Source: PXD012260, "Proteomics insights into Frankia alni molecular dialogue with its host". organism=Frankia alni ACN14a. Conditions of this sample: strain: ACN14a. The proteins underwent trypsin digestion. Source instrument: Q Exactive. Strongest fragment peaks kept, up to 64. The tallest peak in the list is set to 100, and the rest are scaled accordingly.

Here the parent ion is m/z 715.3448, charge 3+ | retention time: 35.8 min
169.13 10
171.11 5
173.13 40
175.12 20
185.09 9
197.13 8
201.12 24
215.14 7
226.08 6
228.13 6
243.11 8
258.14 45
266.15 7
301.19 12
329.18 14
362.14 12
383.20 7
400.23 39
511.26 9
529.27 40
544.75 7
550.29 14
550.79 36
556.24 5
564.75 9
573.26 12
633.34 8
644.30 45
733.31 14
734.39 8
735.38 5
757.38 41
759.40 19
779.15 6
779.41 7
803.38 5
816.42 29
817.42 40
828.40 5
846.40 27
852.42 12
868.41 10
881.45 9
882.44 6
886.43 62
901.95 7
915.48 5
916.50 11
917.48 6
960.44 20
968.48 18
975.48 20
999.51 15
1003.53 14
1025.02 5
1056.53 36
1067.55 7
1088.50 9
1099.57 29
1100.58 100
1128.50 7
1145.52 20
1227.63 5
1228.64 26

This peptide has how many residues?
It contains 19 residues.

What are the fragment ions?
y1 +R 175.12
y3 +PQ 400.23
y4 +E 529.27
y5 +D 644.30
y6 +L 757.38
y7 +E 886.43
y8 +L 999.51
y9 +G 1056.53
b7 733.31
b8 +L 846.40
b9 +N 960.44
b10 +Q 1088.50
b10^2+ 544.75
b11 +G 1145.52
b11^2+ 573.26
y3-17 383.20
y4-18 511.26
y7-18 868.41
b11-17 1128.50
b11-17^2+ 564.75
int(GL) 171.11
int(TL-18) 197.13
int(TL) 215.14
int(LN) 228.13
int(NQ) 243.11

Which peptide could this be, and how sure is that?
#1 SDGRDTTLNQGLELDEPQR - 0.99
Apparently also in the isolation window: TVGAPSVGPGELTSR [z=2] - b2 201.12, b3 258.14, b4 329.18, y7 759.40, y8 816.42, y9 915.48, y11 1099.57, y13 1227.63